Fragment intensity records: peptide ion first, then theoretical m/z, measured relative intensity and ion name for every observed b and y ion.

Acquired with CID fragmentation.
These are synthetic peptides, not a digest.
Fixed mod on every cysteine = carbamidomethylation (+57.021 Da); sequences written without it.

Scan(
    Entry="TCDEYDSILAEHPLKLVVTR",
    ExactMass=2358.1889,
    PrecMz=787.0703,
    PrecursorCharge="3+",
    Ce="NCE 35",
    mzs=[262.086, 375.235, 377.113, 463.313, 506.155, 531.843, 587.388, 596.364, 631.883, 669.218, 688.425, 715.482, 717.796, 744.967, 766.322, 828.567, 845.996, 871.277, 886.912, 925.619, 927.528, 984.362, 992.049, 992.988, 1042.522, 1049.563, 1062.678, 1093.046, 1097.446, 1129.578, 1168.483, 1191.721],
    intensities=[40, 10, 20, 20, 30, 20, 30, 50, 80, 40, 80, 50, 40, 60, 120, 10, 220, 30, 20, 60, 280, 40, 210, 60, 40, 1000, 40, 20, 10, 20, 10, 20],
    assignment=["b2", "y3", "b3", "y8^2", "b4", "y9^2", "y5", "y10^2", "y11^2", "b5", "y12^2", "y6", "b12^2", "y13^2", "b13^2", "y7", "y15^2", "b7", "b15^2", "y8", "y16^2", "b8", "y17^2", "b17^2", "b18^2", "y18^2", "y9", "b19^2", "b9", "y19^2", "b10", "y10"]
)

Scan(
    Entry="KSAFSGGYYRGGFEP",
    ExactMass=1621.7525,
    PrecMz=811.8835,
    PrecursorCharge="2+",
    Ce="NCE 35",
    mzs=[399.693, 434.240, 521.272, 551.751, 559.275, 578.293, 587.786, 595.267, 616.296, 635.315, 662.326, 668.801, 689.831, 704.320, 747.836, 754.352, 798.378, 825.389, 961.441, 988.452, 1045.474, 1102.495, 1117.542, 1174.564, 1189.527, 1231.585, 1336.596, 1378.654, 1407.633, 1494.665, 1507.696],
    intensities=[10, 30, 30, 20, 20, 30, 10, 20, 20, 30, 80, 30, 170, 50, 80, 1000, 50, 80, 40, 70, 100, 220, 50, 10, 260, 20, 80, 40, 80, 150, 30],
    assignment=["b8^2", "b4", "b5", "y10^2", "b10^2", "b6", "b11^2", "y11^2", "b12^2", "b7", "y6", "y12^2", "b13^2", "y13^2", "y14^2", "b14^2", "b8", "y7", "b9", "y8", "y9", "y10", "b10", "b11", "y11", "b12", "y12", "b13", "y13", "y14", "b14"]
)

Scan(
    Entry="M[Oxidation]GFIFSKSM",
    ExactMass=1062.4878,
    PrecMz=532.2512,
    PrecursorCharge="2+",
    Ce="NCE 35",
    mzs=[205.064, 226.612, 237.090, 352.133, 365.185, 414.210, 452.217, 457.726, 458.733, 465.217, 599.286, 612.285, 699.317, 712.370, 827.412, 859.438, 914.444, 916.460],
    intensities=[378, 459, 135, 432, 81, 54, 216, 973, 54, 216, 459, 135, 81, 432, 135, 324, 1000, 189],
    assignment=["b2", "y4^2", "y2", "b3", "y3", "b7^2", "y4", "b8^2", "y8^2", "b4", "y5", "b5", "b6", "y6", "b7", "y7", "b8", "y8"]
)

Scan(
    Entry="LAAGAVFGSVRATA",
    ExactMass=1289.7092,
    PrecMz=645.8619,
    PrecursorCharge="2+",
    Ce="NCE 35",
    mzs=[191.103, 256.166, 262.140, 313.187, 384.224, 418.241, 454.253, 483.293, 489.772, 515.296, 517.309, 518.283, 550.814, 553.801, 589.320, 601.338, 604.341, 630.361, 661.363, 687.382, 774.414, 808.431, 873.483, 907.500, 1029.584, 1035.558, 1100.621, 1106.595],
    intensities=[20, 70, 30, 10, 70, 220, 10, 370, 30, 120, 170, 100, 280, 150, 50, 1000, 180, 330, 460, 90, 110, 830, 80, 90, 190, 90, 140, 50],
    assignment=["y2", "b3", "y3", "b4", "b5", "y4", "y9^2", "b6", "y10^2", "b11^2", "y5", "y11^2", "b12^2", "y12^2", "y13^2", "b13^2", "y6", "b7", "y7", "b8", "b9", "y8", "b10", "y9", "b11", "y11", "b12", "y12"]
)

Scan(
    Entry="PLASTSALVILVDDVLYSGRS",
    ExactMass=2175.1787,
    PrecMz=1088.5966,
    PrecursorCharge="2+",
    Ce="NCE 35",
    mzs=[319.172, 369.213, 406.204, 470.261, 569.268, 612.317, 628.330, 682.352, 718.393, 741.414, 781.420, 810.454, 840.483, 853.970, 896.447, 948.010, 953.567, 983.528, 1011.474, 1036.075, 1066.651, 1110.543, 1165.719, 1223.627, 1280.746, 1336.711, 1395.773, 1435.779, 1494.841, 1548.863, 1607.925, 1619.900, 1706.932, 1770.989, 1858.021, 1966.049],
    intensities=[37, 37, 222, 37, 574, 19, 167, 222, 56, 204, 185, 19, 370, 130, 370, 37, 704, 648, 796, 648, 574, 963, 315, 1000, 222, 852, 74, 519, 56, 185, 370, 56, 56, 148, 19, 19],
    assignment=["y3", "b4", "y4", "b5", "y5", "y11^2", "b7", "y6", "y13^2", "b8", "y7", "y15^2", "b9", "y16^2", "y8", "y18^2", "b10", "y19^2", "y9", "b20^2", "b11", "y10", "b12", "y11", "b13", "y12", "b14", "y13", "b15", "y14", "b16", "y15", "y16", "b17", "b18", "y19"]
)

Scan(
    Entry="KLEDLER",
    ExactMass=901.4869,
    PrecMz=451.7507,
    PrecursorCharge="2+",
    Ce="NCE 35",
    mzs=[175.119, 242.186, 304.162, 371.229, 387.703, 417.246, 486.256, 532.273, 661.315, 728.383, 774.399],
    intensities=[109, 87, 43, 65, 22, 391, 239, 217, 870, 87, 1000],
    assignment=["y1", "b2", "y2", "b3", "y6^2", "y3", "b4", "y4", "y5", "b6", "y6"]
)

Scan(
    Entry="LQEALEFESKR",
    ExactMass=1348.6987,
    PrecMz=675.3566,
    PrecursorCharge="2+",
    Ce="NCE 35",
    mzs=[242.150, 303.214, 371.193, 390.246, 398.203, 442.230, 490.264, 519.289, 555.314, 618.815, 666.357, 684.356, 795.400, 831.425, 908.484, 960.467, 979.521, 1047.499, 1108.563, 1175.594],
    intensities=[215, 31, 154, 185, 31, 123, 46, 154, 415, 231, 1000, 31, 631, 46, 461, 46, 492, 15, 815, 15],
    assignment=["b2", "y2", "b3", "y3", "y6^2", "b4", "y8^2", "y4", "b5", "y10^2", "y5", "b6", "y6", "b7", "y7", "b8", "y8", "b9", "y9", "b10"]
)

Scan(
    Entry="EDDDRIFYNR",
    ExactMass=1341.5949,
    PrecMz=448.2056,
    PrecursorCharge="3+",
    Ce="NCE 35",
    mzs=[175.119, 226.616, 245.077, 289.162, 300.150, 356.692, 360.104, 372.662, 434.743, 452.225, 475.131, 492.257, 527.727, 549.770, 584.749, 599.294, 607.283, 712.378],
    intensities=[141, 202, 30, 182, 606, 81, 10, 20, 263, 495, 10, 131, 10, 232, 30, 1000, 61, 20],
    assignment=["y1", "y3^2", "b2", "y2", "y4^2", "y5^2", "b3", "b6^2", "y6^2", "y3", "b4", "y7^2", "b8^2", "y8^2", "b9^2", "y4", "y9^2", "y5"]
)